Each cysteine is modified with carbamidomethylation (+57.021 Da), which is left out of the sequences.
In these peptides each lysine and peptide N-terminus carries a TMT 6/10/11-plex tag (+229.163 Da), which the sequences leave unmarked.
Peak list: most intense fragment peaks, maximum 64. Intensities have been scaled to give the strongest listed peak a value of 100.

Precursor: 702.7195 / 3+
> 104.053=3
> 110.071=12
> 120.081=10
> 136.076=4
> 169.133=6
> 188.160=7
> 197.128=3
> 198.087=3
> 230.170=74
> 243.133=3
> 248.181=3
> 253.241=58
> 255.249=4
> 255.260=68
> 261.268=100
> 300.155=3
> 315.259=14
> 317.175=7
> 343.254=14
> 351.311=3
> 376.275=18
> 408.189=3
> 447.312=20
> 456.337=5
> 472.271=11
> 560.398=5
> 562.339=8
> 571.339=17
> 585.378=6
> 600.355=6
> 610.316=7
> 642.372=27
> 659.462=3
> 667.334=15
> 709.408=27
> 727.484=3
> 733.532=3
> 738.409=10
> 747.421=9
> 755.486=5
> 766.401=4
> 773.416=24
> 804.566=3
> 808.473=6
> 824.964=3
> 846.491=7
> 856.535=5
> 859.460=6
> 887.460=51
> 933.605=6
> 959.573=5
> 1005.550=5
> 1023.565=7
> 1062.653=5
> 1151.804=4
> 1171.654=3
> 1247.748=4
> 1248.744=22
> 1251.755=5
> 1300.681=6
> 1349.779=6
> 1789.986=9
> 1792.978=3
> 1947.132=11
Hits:
1. NQVAMNPVNTVFDAK, probability 99%
Modified residues: only the fixed ones
Elemental formula: C87[13C]8H154N22[15N]2O27S
Mass error: +1.0 ppm
Bonds covered: 11 of 14
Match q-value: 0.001
Precursor neutral mass: 2105.137 Da
Stretches of unproven order: N1-Q2, P7-V8, N9-T10
Explained peaks: 376.275 -> y1+; 447.312 -> y2+; 562.339 -> y3+; 709.408 -> y4+; 808.473 -> y5+; 1023.565 -> y7+; 472.271 -> b2+; 571.339 -> b3+; 642.372 -> b4+; 773.416 -> b5+; 887.460 -> b6+; 1005.550 -> y7-H2O+; 859.460 -> a6+; 104.053 -> immonium M; 120.081 -> immonium F; 230.170 -> tag ion

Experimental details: The material is from Mytilus galloprovincialis. Sample conditions: run type: fraction series; material: gills; mixed conditions: control, solvent control (acetone) and TDCPP 10 µg/L at 7 and 28 days; extract: high pH reversed-phase peptide fraction; fraction: fraction 6. enzyme=trypsin. For these measurements the instrument was LTQ Orbitrap Elite.